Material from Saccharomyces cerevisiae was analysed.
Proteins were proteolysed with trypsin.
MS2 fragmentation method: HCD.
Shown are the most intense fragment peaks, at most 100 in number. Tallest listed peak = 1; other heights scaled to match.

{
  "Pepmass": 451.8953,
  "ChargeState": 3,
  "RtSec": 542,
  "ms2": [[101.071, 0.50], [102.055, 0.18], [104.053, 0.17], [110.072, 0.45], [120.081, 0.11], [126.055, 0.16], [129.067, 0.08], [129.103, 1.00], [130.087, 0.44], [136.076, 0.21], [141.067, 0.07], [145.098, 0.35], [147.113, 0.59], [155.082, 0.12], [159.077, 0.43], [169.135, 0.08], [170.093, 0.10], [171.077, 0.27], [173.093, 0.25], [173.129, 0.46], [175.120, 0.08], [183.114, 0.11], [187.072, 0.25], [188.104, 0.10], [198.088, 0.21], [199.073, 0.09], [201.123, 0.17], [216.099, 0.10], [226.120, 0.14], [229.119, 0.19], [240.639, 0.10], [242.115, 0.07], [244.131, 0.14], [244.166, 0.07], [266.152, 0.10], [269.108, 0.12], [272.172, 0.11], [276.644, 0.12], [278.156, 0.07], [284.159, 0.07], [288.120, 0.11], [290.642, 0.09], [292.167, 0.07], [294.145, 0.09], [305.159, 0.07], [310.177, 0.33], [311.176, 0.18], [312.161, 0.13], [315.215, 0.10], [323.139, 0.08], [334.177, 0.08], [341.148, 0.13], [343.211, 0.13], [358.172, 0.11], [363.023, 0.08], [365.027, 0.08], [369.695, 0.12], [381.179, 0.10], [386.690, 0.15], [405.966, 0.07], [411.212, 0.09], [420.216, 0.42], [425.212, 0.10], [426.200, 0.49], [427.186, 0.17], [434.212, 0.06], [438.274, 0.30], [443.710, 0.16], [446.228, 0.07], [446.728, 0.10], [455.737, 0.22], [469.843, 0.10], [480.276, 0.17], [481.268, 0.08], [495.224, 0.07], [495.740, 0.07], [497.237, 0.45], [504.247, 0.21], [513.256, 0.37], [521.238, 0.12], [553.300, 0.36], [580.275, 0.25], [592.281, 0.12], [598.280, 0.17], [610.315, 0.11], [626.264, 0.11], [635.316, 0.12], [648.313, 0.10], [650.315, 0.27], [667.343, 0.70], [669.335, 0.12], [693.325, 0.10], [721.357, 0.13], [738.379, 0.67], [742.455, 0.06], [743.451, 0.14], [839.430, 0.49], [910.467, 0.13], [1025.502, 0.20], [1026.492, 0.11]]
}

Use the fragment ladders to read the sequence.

Neutral precursor mass: 1352.664 Da, from m/z 451.8953 at charge 3+.

Beginning at water plus a proton (19.018), read the y ions from the C-terminus:
y1 147.113: +128.095 = K
y2 310.177: +163.064 = Y
y3 438.274: +128.097 = K
y4 553.300: +115.026 = D
y5 667.343: +114.043 = N
y6 738.379: +71.036 = A
y7 839.430: +101.051 = T
y8 910.467: +71.037 = A
y9 1025.502: +115.035 = tentatively D
What remains between the final y ion and the whole peptide (MH+)? 328.17 = a gap, not read here

What the steps support is (328.17 Da)(115.035 Da)ATANDKYK; they leave the rest open.

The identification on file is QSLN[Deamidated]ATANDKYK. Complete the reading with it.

The gap of 328.17 is QSL, calculated 328.175.
The gap of 115.035 is N[Deamidated], calculated 115.027.
Calculated mass 1352.657 Da; observed 1352.664 Da.

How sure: near certain
Fragment ions: 147.113 -> y1 | 310.177 -> y2 | 438.274 -> y3 | 553.300 -> y4 | 667.343 -> y5 | 334.177 -> y5 2+ | 738.379 -> y6 | 369.695 -> y6 2+ | 839.430 -> y7 | 420.216 -> y7 2+ | 910.467 -> y8 | 455.737 -> y8 2+ | 1025.502 -> y9 | 513.256 -> y9 2+ | 216.099 -> b2 | 129.103 -> y1-H2O | 130.087 -> y1-NH3 | 292.167 -> y2-H2O | 650.315 -> y5-NH3 | 721.357 -> y6-NH3 | 411.212 -> y7-H2O 2+ | 446.728 -> y8-H2O 2+ | 504.247 -> y9-H2O 2+ | 198.088 -> b2-H2O | 199.073 -> b2-NH3 | 311.176 -> b3-H2O | 312.161 -> b3-NH3 | 426.200 -> b4-H2O | 427.186 -> b4-NH3 | 497.237 -> b5-H2O | 598.280 -> b6-H2O | 1026.492 -> b10-H2O | 101.071 -> a1 | 188.104 -> a2 | 145.098 -> internal AT-CO | 155.082 -> internal AT-H2O | 159.077 -> internal N[Deamidated]A-CO | 173.093 -> internal AT | 173.129 -> internal SL-CO | 183.114 -> internal SL-H2O | 187.072 -> internal N[Deamidated]A | 201.123 -> internal SL | 229.119 -> internal LN[Deamidated] | 244.131 -> internal DK | 288.120 -> internal N[Deamidated]AT | 358.172 -> internal NDK | 521.238 -> internal NDKY | 136.076 -> immonium Y